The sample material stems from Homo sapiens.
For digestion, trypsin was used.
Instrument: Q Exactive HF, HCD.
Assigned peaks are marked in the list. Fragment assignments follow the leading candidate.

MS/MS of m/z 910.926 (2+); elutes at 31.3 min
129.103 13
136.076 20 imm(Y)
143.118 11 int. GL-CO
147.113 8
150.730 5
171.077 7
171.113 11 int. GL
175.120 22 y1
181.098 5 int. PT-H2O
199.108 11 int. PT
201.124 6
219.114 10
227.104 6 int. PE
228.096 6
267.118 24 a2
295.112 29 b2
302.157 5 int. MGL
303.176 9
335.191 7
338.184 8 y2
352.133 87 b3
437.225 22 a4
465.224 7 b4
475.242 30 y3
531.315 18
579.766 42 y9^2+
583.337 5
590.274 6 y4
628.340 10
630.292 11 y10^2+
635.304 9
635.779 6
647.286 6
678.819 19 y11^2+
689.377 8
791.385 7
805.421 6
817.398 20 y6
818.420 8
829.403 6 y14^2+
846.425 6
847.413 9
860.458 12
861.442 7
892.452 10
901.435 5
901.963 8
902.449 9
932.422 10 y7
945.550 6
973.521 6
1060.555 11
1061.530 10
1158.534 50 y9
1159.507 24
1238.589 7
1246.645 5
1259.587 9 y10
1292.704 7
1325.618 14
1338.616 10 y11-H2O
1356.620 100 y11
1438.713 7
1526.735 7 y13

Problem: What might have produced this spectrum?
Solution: YMGLPTPEDNLDHYR (confident)